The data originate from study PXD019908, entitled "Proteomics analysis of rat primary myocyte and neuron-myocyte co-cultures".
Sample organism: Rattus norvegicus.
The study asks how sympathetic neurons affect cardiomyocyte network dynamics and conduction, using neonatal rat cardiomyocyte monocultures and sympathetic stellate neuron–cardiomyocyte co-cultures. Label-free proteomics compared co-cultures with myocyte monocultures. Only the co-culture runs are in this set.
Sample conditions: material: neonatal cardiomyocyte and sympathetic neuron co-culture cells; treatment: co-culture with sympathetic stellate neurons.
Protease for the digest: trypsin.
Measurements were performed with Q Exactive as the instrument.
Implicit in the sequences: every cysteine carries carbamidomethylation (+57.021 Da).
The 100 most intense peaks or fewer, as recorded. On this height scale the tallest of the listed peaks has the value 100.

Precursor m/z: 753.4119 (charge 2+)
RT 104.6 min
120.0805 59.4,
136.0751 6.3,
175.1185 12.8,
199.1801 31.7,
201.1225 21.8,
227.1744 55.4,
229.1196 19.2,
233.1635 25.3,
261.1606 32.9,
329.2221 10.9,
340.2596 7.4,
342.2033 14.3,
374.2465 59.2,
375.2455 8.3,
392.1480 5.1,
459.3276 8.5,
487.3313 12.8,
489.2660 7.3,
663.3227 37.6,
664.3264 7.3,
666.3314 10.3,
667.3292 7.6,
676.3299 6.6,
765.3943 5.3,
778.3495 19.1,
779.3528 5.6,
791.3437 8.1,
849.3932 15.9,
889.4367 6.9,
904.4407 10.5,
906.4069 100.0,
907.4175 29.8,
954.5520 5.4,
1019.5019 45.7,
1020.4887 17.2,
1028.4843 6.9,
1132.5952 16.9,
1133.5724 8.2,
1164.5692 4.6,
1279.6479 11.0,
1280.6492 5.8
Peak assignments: 120.0805 imm F | 175.1185 y1 | 199.1801 a2 | 227.1744 b2 | 233.1635 internal LF-CO | 261.1606 internal LF | 374.2465 b3 | 487.3313 b4 | 663.3227 y6 | 664.3264 y6 M+1 | 778.3495 y7 | 779.3528 y7 M+1 | 849.3932 y8 | 906.4069 y9 | 907.4175 y9 M+1 | 1019.5019 y10 | 1132.5952 y11 | 1279.6479 y12 | 1280.6492 y12 M+1
Top candidate: LLFLLGADGGCITR (near certain, 99%)
PTMs: only the fixed ones | Formula: C67H112N18O19S | Theoretical neutral mass: 1504.8072 Da | Precursor error: +1.4 ppm | Protein: NADH-ubiquinone oxidoreductase 75 kDa subunit, mitochondrial (Ndufs1, Q66HF1) | Residues: 544-557 | Species: Rattus norvegicus | Order not shown by the fragments: G9-T13